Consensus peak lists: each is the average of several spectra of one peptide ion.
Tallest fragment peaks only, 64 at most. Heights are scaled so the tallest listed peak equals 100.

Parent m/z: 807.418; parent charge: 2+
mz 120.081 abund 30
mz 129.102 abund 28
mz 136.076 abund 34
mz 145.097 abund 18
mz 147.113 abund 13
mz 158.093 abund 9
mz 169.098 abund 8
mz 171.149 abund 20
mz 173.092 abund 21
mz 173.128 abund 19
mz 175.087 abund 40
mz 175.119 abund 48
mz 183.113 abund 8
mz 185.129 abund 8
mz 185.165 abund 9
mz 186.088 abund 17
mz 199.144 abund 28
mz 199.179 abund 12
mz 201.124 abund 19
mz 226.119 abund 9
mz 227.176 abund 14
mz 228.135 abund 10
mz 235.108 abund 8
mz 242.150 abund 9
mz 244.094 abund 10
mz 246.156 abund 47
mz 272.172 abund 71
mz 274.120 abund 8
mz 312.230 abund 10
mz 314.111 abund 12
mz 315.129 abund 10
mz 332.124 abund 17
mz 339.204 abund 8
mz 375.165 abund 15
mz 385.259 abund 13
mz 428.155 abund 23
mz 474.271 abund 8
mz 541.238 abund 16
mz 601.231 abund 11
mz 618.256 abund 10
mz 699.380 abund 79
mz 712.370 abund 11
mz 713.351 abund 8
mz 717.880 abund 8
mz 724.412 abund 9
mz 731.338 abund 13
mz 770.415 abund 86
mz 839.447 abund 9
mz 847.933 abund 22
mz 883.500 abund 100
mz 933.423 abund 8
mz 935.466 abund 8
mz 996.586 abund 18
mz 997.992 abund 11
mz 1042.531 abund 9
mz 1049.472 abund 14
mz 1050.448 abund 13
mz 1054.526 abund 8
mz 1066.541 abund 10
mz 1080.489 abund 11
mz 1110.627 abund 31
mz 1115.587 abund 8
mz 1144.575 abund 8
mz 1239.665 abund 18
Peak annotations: 175.12 [y(1)] | 246.16 [y(2)] | 474.27 [y(4)] | 699.38 [y(6)] | 770.42 [y(7)] | 883.50 [y(8)] | 996.59 [y(9)] | 1110.63 [y(10)] | 1239.67 [y(11)] | 173.09 [b(2)] | 375.17 [b(3)] | 618.26 [b(5)] | 731.34 [b(6)] | 158.09 [y(1)-NH3] | 712.37 [y(12)-H2O^2] | 601.23 [b(5)-NH3] | 145.10 [a(2)] | 169.10 [internal AP] | 185.13 [internal IA] | 199.18 [internal II-CO] | 226.12 [internal PQ] | 227.18 [internal II] | 228.14 [internal NI] | 242.15 [internal QL] | 244.09 [internal EN] | 274.12 [internal AW(+15.99)] | 314.11 [internal W(+15.99)E-H2O] | 332.12 [internal W(+15.99)E] | 339.20 [internal PQL]
First choice: TAW(+15.99)ENIIAPQLDAR (0.99)
Mods: oxidation on W3
Molecular formula: C71H112N20O23
Calculated mass: 1612.8209 Da
Bond coverage: 10 of 13
Protein: Molybdenum cofactor biosynthesis protein B (moaB, P0AEZ9)
Protein positions: 145-158

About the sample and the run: This sample is of Escherichia coli origin. Fragmentation used: HCD.